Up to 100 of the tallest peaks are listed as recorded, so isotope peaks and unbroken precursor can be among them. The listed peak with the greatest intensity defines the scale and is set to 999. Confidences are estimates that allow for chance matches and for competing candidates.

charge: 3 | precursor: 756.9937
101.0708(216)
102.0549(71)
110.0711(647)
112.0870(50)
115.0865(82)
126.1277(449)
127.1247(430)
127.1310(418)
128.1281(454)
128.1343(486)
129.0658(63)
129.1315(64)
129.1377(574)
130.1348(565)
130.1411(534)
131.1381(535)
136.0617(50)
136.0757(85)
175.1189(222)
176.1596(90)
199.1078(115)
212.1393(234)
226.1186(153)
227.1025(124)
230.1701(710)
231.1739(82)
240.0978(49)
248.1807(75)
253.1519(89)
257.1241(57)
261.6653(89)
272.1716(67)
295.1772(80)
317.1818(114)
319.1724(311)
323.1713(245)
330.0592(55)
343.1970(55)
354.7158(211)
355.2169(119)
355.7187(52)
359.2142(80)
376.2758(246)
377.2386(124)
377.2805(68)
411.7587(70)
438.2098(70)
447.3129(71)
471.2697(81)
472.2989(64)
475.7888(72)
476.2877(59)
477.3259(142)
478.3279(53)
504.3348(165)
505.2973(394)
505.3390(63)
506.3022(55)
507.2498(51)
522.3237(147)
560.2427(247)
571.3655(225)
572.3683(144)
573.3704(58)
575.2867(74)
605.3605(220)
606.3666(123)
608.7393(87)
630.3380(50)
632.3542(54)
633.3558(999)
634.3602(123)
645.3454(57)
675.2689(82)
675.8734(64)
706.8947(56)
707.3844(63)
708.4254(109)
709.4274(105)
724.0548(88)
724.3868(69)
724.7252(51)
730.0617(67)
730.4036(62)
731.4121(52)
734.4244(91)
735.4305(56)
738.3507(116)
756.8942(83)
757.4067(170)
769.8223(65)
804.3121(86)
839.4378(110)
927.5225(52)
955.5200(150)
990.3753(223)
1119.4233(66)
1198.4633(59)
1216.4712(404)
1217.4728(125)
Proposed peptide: (tmt)-FQQPPQPEGEEDGS(ph)DGSR (confidence 0.99)
PTMs: a TMT 6/10/11-plex tag on the N-terminus and phosphorylation on S14
Theoretical neutral mass: 2267.9535 Da
Explained intensity: 61%
Bond coverage: 6 of 17
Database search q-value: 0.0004
Source protein: tRNA (cytosine(34)-C(5))-methyltransferase (Nsun2, D4A3S8)
Measured neutral mass: 2267.959 Da
Annotation: 633.3558: b3, 230.1701: intact tag, 129.1377: tag reporter, 130.1348: tag reporter, 131.1381: tag reporter, 130.1411: tag reporter, 128.1343: tag reporter, 128.1281: tag reporter, 126.1277: tag reporter, 127.1247: tag reporter, 127.1310: tag reporter, 1216.4712: y12-H3PO4, 505.2973: b2, 319.1724: y3, 560.2427: y6-H3PO4, 323.1713: int(QPP), 990.3753: y10-H3PO4, 175.1189: y1, 605.3605: a3, 101.0708: immonium Q, 955.5200: b6, 1217.4728: y12-H3PO4 isotope, 377.2386: b1, 606.3666: a3 isotope, 634.3602: b3 isotope, 608.7393: y12-H3PO4++, 804.3121: y8-H3PO4, 675.2689: y7-H3PO4, 231.1739: intact tag isotope, 102.0549: immonium E, 1119.4233: y11-H3PO4, 769.8223: y15-H3PO4++, 129.1315: tag reporter, 506.3022: b2 isotope, 927.5225: a6, 112.0870: immonium R-NH3

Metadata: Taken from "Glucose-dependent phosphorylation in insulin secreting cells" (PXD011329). The sample was sourced from Rattus norvegicus. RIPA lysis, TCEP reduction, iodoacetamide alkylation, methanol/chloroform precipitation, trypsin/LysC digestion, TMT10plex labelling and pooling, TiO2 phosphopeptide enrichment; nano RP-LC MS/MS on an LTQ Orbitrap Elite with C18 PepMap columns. The sample was digested using trypsin. Data acquired on LTQ Orbitrap Elite.